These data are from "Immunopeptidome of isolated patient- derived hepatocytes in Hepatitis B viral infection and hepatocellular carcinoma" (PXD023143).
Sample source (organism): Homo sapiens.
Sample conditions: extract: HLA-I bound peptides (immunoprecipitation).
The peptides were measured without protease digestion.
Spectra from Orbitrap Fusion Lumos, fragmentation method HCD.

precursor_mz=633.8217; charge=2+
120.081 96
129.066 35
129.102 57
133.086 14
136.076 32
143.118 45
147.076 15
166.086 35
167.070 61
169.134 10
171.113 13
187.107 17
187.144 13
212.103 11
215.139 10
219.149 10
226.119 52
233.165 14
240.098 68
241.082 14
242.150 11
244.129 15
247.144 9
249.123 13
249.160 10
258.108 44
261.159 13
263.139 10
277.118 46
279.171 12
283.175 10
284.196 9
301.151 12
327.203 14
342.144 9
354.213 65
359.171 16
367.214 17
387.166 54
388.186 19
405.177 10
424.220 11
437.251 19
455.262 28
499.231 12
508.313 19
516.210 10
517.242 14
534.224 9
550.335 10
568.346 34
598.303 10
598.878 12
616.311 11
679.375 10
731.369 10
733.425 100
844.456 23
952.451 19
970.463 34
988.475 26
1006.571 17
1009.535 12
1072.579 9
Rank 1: EQFEPQKTLF
Chance of being right: 99%
Modified residues: none
Elemental formula: C59H87N13O18
Calculated mass: 1265.6292 Da
Mass error: -0.3 ppm
Backbone bonds with an ion: 6 of 9
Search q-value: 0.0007
From protein: 15-hydroxyprostaglandin dehydrogenase [NAD(+)] (HPGD, P15428)
Protein positions: 51-60
Neutral mass: 1265.629 Da
Peak annotations:
- 733.43: y6
- 120.08: F immonium
- 240.10: b2-H2O
- 354.21: int(PQK)
- 387.17: b3-H2O
- 258.11: b2
- 166.09: y1
- 970.46: b8-H2O
- 568.35: int(PQKTL)
- 455.26: int(PQKT)
- 988.48: b8
- 844.46: y7-H2O
- 508.31: y4
- 367.21: y6²⁺
- 241.08: b2-NH3
- 261.16: y2-H2O
- 279.17: y2
- 1009.54: y8
- 405.18: b3
- 516.21: b4-H2O
- 534.22: b4